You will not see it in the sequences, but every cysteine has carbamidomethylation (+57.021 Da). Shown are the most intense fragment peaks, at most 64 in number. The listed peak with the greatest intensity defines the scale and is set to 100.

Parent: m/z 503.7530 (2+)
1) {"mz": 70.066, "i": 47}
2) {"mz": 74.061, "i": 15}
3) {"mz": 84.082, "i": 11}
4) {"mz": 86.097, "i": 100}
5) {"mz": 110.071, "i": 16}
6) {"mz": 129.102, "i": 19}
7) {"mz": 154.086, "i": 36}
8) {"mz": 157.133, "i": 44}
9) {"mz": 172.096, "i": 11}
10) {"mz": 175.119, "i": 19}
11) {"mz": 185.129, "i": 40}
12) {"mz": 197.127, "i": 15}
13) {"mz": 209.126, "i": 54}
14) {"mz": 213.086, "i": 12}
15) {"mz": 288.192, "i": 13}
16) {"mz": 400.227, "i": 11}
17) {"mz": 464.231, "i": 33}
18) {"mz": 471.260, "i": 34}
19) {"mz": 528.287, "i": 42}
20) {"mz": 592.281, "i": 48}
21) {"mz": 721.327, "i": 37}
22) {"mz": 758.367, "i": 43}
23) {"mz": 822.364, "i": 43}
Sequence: LATEQAAM(+15.99)R (confidence 99%)
PTMs: oxidation on M8; Theoretical neutral mass: 1005.4913 Da; Error: +0.1 ppm; Explained intensity: 58%; Bond coverage: 5 of 8; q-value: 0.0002; Protein's organism: Amycolatopsis mediterranei; Observed mass: 1005.491 Da
Peak labels: 74.061 = imm(T), 86.097 = imm(L/I), 157.133 = a2+, 175.119 = y1+, 185.129 = b2+, 400.227 = y4-CH4SO+, 464.231 = y4+, 528.287 = y5-CH4SO+, 592.281 = y5+, 721.327 = y6+, 822.364 = y7+

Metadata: Material from Amycolatopsis mediterranei S699 was analysed. Sample conditions: material: cells. Proteins were subjected to digestion with trypsin. The data come from Q Exactive.